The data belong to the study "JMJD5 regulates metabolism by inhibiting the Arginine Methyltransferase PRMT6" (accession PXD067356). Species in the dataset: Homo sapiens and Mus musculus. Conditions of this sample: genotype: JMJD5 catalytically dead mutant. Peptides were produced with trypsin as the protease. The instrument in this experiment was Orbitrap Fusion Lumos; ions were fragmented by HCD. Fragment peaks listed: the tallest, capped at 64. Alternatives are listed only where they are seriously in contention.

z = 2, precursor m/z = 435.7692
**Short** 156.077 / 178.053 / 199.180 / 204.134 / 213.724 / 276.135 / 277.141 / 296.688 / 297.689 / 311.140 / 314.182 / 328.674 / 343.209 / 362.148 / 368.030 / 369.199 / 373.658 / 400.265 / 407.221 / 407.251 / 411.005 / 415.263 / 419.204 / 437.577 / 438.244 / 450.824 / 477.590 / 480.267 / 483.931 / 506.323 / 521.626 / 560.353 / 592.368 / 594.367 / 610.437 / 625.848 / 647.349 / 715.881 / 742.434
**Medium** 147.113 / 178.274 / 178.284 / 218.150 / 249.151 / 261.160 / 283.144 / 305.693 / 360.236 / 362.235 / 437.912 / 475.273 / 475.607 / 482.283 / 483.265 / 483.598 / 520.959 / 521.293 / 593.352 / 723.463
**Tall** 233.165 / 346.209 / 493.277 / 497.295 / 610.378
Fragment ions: 147.113 = y1 +K | 204.134 = y2 +G | 360.236 = y3 +R | 497.295 = y4 +H | 249.151 = y4^2 | 610.378 = y5 +I | 305.693 = y5^2 | 723.463 = y6 +I | 362.235 = y6^2 | 261.160 = b2 +FI | 343.209 = y3-NH3 | 480.267 = y4-NH3 | 593.352 = y5-NH3 | 233.165 = a2 | 407.251 = internal IHR
Interpretation: FIIHRGK
Est. probability: 0.99
Modified residues: none | Molecular formula: C41H67N13O8 | Calculated monoisotopic mass: 869.5236 Da | Mass error: +0.3 ppm | Share of listed intensity explained: 51% | Order not shown by the fragments: none